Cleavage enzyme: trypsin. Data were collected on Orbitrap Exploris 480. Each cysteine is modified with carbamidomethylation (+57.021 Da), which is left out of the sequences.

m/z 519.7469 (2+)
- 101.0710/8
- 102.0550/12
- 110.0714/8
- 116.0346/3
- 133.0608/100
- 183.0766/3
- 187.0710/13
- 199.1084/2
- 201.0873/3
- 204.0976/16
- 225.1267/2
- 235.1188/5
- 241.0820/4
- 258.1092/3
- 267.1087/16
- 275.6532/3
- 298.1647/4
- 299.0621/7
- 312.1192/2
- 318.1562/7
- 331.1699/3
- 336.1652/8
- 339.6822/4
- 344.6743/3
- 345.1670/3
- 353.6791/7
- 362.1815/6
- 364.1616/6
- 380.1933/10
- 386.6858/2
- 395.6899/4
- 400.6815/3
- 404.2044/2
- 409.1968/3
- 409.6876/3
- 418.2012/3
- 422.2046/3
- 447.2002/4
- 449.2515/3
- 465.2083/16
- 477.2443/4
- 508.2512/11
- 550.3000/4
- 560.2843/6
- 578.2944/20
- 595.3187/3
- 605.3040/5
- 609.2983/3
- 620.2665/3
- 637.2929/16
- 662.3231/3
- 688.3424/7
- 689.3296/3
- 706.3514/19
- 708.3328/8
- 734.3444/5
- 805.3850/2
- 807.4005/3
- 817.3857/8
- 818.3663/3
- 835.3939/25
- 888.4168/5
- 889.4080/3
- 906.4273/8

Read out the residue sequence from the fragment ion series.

Precursor (2+) at m/z 519.7469: neutral mass 1037.479 Da.

b ions, from the N-terminus, starting at a proton (1.007):
b2 199.1084: +198.1011 = perhaps P + T (order unknown)
b3 336.1652: +137.0568 = H
b4 465.2083: +129.0431 = E
b5 578.2944: +113.0861 = L/I
b6 706.3514: +128.0570 = Q
b7 835.3939: +129.0425 = E
b8 906.4273: +71.0334 = A
Difference between MH+ less water and the last b ion: 114.05 = N

That gives <198.1011>HELQEAN; these steps do not settle the rest. L = Leu or Ile.

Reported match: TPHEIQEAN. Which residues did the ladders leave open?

TP weighs 198.100, for the gap of 198.1011.
Peptide mass: 1037.478 Da (calculated).

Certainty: very high
Fragment annotation: 101.0710 -> imm(Q), 102.0550 -> imm(E), 110.0714 -> imm(H), 116.0346 -> y1-NH3, 133.0608 -> y1, 183.0766 -> EA-H2O internal, 187.0710 -> y2-NH3, 199.1084 -> b2, 201.0873 -> EA internal, 204.0976 -> y2, 235.1188 -> PH internal, 258.1092 -> QE internal, 267.1087 -> HE internal, 318.1562 -> b3-H2O, 336.1652 -> b3, 344.6743 -> b6-H2O++, 345.1670 -> b6-NH3++, 353.6791 -> b6++, 362.1815 -> HEI-H2O internal, 364.1616 -> PHE internal, 380.1933 -> HEI internal, 409.1968 -> b7-H2O++, 409.6876 -> b7-NH3++, 418.2012 -> b7++, 447.2002 -> b4-H2O, 465.2083 -> b4, 477.2443 -> PHEI internal, 508.2512 -> HEIQ internal, 550.3000 -> a5, 560.2843 -> b5-H2O, 578.2944 -> b5, 605.3040 -> PHEIQ internal, 688.3424 -> b6-H2O, 689.3296 -> b6-NH3, 706.3514 -> b6, 734.3444 -> PHEIQE internal, 807.4005 -> a7, 817.3857 -> b7-H2O, 818.3663 -> b7-NH3, 835.3939 -> b7, 888.4168 -> b8-H2O, 889.4080 -> b8-NH3, 906.4273 -> b8